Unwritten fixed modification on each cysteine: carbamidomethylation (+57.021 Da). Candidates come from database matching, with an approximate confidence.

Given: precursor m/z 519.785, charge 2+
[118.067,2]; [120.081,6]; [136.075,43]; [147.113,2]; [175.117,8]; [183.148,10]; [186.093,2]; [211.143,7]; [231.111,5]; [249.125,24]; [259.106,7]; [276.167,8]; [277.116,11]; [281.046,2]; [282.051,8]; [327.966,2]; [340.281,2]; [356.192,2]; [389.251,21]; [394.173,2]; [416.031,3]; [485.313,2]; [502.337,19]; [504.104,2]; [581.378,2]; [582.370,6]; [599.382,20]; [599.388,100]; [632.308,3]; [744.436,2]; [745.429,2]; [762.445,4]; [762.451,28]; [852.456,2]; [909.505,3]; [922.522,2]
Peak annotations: {"175.117": "y1 +R", "276.167": "y2 +T", "389.251": "y3 +L", "502.337": "y4 +L", "599.388": "y5 +P", "762.451": "y6 +Y", "277.116": "b2 +EF", "485.313": "y4-NH3", "581.378": "y5-H2O", "744.436": "y6-H2O", "745.429": "y6-NH3", "259.106": "b2-H2O", "632.308": "b5-H2O", "249.125": "a2", "183.148": "int PL-CO", "211.143": "int PL", "120.081": "imm. F", "136.075": "imm. Y"}
Peptide candidates:
1. EFYPLLTR	0.99
PTMs: none | Molecular formula: C50H75N11O13 | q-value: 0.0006 | Taxon: Cicer arietinum | Measured neutral mass: 1037.555 Da

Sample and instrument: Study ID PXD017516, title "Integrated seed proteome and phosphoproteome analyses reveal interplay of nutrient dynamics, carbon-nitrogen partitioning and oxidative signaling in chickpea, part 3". The sample originates from Cicer arietinum. Phosphoproteome study of chickpea seeds across three sequential developmental phases (nutrient synthesis, accumulation and utilization), spanning the photoheterotrophic developing seed to mature and germinating seeds. TiO2-enriched phosphopeptides from each phase were analysed in triplicate. The protein sample was treated with trypsin for digestion. Instrument used: TripleTOF 6600.